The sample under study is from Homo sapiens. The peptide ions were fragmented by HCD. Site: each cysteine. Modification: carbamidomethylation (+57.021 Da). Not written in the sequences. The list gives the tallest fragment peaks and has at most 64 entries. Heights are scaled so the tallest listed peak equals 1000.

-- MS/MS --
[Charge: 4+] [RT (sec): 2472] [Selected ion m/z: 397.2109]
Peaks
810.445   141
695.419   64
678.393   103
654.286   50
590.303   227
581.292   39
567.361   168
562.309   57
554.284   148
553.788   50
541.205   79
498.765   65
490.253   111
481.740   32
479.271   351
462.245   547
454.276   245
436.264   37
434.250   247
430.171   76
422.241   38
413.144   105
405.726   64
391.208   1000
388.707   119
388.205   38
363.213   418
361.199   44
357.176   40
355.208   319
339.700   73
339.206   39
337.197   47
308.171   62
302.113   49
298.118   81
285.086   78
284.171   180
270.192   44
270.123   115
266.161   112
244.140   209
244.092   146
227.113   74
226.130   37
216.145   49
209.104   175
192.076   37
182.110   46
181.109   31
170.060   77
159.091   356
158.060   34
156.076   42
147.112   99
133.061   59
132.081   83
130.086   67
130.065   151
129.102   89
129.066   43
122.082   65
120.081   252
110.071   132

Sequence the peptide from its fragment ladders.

The precursor m/z of 397.2109 at charge 4+ translates to a neutral mass of 1584.814 Da.

y-ion ladder, read starting at the C-terminus, from H2O plus a proton (19.018):
y1 147.112: +128.094 = K
y2 284.171: +137.059 = H
y3 355.208: +71.037 = A
y4 454.276: +99.068 = V
y5 567.361: +113.085 = L/I
y6 695.419: +128.058 = Q
y7 810.445: +115.026 = D
The last y ion falls 775.38 short of MH+, which corresponds to a gap, left open

b ions in order from the N-terminus, measured from a proton (1.007):
b2 244.140: +243.133 = a gap consistent with D + K, or R + S
b3 391.208: +147.068 = F
b4 462.245: +71.037 = A
b5 590.303: +128.058 = Q

From b 590.303, y 810.445 and the neutral mass: 186.08 = W

The steps fix [gap 243.133]FAQWDQLVAHK, where a mass stands for residues that they leave open. Any L could be I.

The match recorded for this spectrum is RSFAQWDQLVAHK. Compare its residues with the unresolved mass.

243.133 Da is RS, whose residues add up to 243.133.
The whole peptide comes to 1584.816 Da, against 1584.814 measured.

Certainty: 99%
Ions assigned: 110.071 (imm(H)), 120.081 (imm(F)), 129.102 (y1-H2O), 130.086 (y1-NH3), 147.112 (y1), 159.091 (imm(W)), 181.109 (internal AH-CO), 209.104 (internal AH), 216.145 (a2), 226.130 (b2-H2O), 227.113 (b2-NH3), 244.092 (internal DQ), 244.140 (b2), 266.161 (y2-H2O), 284.171 (y2), 302.113 (internal WD), 308.171 (internal VAH), 337.197 (y3-H2O), 339.700 (y6-NH3^2), 355.208 (y3), 357.176 (internal DQL), 363.213 (a3), 391.208 (b3), 405.726 (y7^2), 430.171 (internal QWD), 434.250 (a4), 436.264 (y4-H2O), 454.276 (y4), 462.245 (b4), 490.253 (y8-NH3^2), 498.765 (y8^2), 553.788 (y9-H2O^2), 554.284 (y9-NH3^2), 562.309 (a5), 567.361 (y5), 590.303 (b5), 678.393 (y6-NH3), 695.419 (y6), 810.445 (y7)